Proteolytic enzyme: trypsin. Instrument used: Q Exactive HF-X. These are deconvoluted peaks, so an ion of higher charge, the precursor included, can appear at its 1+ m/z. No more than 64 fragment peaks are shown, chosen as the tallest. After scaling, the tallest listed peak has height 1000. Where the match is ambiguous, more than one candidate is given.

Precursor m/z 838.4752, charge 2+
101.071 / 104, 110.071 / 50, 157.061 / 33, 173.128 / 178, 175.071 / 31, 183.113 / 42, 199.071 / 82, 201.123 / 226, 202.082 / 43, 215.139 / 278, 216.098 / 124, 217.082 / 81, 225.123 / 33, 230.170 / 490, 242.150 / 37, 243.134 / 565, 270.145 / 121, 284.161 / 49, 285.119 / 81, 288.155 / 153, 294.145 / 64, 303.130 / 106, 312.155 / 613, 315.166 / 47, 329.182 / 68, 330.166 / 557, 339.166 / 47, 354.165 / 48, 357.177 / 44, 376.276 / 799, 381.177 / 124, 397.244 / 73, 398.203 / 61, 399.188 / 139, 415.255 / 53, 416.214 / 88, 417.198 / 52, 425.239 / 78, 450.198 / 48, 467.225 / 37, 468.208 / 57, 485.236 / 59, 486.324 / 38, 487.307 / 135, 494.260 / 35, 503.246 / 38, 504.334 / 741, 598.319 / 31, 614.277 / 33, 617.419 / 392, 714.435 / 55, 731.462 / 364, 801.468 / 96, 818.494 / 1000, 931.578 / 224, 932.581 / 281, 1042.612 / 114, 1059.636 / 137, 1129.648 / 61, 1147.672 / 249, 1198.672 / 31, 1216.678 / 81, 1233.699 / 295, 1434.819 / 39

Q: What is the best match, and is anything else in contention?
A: IESLSSQLSNLQK(tmt)
Conf.: very high

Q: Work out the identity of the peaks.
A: y1 (376.276), y2 (504.334), y3 (617.419), y4 (731.462), y5 (818.494), y6 (931.578), y7 (1059.636), y9 (1233.699), b2 (243.134), b3 (330.166), y2-H2O (486.324), y2-NH3 (487.307), y4-NH3 (714.435), y5-NH3 (801.468), y7-NH3 (1042.612), y8-NH3 (1129.648), y9-NH3 (1216.678), b2-H2O (225.123), b3-H2O (312.155), b4-H2O (425.239), a2 (215.139), internal SS-H2O (157.061), internal SL-CO (173.128), internal SS (175.071), internal SL-H2O (183.113), internal ES-H2O (199.071), internal SL (201.123), internal SN (202.082), internal SQ (216.098), internal ES (217.082), internal QL (242.150), internal SLS-H2O (270.145), internal SSQ-H2O (285.119), internal SLS (288.155), internal SSQ (303.130), internal LSN (315.166), internal SQL (329.182), internal LSSQ (416.214), internal ESLS (417.198), Q immonium (101.071), intact tag (230.170)

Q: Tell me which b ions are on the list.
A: b2 and b3.

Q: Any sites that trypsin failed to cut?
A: No missed cleavages.

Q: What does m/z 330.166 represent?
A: The peak at m/z 330.166 comes from b3, that is, the first 3 residues (IES), charge 1+.

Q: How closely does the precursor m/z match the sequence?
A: Calculation gives m/z 838.4750, hence an error of +0.2 ppm.